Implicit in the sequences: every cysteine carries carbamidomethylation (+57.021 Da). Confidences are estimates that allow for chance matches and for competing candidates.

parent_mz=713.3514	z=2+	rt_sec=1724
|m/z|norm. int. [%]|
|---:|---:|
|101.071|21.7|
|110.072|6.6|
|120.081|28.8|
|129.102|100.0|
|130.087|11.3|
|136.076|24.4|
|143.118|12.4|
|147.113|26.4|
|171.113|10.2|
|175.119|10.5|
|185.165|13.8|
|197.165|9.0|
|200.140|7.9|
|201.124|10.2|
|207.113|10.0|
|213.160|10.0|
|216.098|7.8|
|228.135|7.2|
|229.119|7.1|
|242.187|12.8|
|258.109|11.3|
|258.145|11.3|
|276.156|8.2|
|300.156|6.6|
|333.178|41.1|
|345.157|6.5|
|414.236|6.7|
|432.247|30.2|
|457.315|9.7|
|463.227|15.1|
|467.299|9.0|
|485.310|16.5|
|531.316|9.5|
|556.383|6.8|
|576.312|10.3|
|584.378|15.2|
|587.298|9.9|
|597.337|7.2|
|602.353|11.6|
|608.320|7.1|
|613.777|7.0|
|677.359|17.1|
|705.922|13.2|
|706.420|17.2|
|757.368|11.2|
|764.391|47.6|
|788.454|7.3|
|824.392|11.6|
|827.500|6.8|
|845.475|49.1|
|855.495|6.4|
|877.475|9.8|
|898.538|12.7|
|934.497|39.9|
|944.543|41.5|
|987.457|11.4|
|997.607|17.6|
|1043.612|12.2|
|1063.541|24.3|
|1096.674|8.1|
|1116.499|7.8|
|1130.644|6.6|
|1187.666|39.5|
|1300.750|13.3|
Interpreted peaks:
y1	175.12
y4	463.23
y5	576.31
y6	677.36
y7	764.39
y8	877.48
y9	934.50
y10	1063.54
y11-H2O 2+	587.30
b3-H2O	345.16
a2	207.11
int GLS	258.15
int EGL	300.16
imm(Q)	101.07
imm(F)	120.08
Candidate: FSQEGLSTLSNSR
Certainty: 99%
Chemical formula: C59H96N18O23
Mass error: -0.9 ppm
Intensity explained: 26%
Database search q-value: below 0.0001
Observed mass: 1424.688 Da
Residues whose order the peaks leave open: F1-Q3, S10-S12

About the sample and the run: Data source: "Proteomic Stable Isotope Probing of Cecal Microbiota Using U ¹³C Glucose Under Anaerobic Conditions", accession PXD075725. Recorded for this sample: organism: mouse cecal microbiota; treatment: 100% U-13C glucose labelling; medium: deoxygenated M9 medium with 0.3 g/L sodium thioglycolate; setting: anaerobic incubation. Enzymatic digestion was performed using trypsin. Peptides were fragmented with HCD and the spectra were recorded on Orbitrap Fusion Lumos.